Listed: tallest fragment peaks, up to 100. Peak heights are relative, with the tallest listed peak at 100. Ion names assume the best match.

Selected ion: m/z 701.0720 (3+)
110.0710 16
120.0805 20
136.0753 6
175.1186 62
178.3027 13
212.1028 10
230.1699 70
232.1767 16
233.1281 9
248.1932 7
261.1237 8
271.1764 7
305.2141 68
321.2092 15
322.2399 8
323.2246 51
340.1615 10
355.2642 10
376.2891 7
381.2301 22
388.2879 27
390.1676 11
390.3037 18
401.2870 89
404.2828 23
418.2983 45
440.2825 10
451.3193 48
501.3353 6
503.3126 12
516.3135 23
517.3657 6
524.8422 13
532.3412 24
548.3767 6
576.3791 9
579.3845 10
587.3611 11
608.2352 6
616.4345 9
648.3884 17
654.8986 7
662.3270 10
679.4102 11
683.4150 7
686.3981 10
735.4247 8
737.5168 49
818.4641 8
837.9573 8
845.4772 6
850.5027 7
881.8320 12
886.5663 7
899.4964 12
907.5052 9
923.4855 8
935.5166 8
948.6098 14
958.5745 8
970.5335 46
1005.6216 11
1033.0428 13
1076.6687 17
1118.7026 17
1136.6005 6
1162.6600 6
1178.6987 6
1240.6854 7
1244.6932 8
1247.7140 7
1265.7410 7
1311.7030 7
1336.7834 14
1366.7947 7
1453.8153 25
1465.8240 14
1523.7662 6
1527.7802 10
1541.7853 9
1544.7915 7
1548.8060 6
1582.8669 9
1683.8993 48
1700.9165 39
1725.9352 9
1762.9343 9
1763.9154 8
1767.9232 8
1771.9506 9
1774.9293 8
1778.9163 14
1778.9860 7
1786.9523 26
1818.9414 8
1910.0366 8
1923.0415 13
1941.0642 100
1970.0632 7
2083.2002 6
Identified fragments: y1 175.1186; y3 401.2870; y4 516.3135; y7 1178.6987; y8 1265.7410; y9 1366.7947; y10 1453.8153; y11 1582.8669; y12 1683.8993; b1 418.2983; b3 648.3884; b4 735.4247; b10 1700.9165; b11^2 907.5052; y2-NH3 271.1764; b2-H2O 501.3353; b5-H2O 818.4641; a1 390.3037; cleaved tag 305.2141
Potential peptides:
#1 [+304.2071]-ITESTSTK[+304.2071]EDLLR 99%
PTMs: a TMTpro tag on the N-terminus and a TMTpro tag on K8
Formula: C78[13C]14H159N19[15N]4O31
Monoisotopic mass: 2100.1923 Da
Precursor error: +0.9 ppm
Share of listed intensity explained: 30%
Backbone bonds with an ion: 10 of 12

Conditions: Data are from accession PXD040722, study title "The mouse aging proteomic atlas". organism=Mus musculus. Conditions of this sample: strain: C57BL/6J; genotype: wild type; mixed in run: ages 6, 15, 24 and 30 months. Digest: trypsin. The mass spectrometer used for acquisition was Orbitrap Fusion Lumos.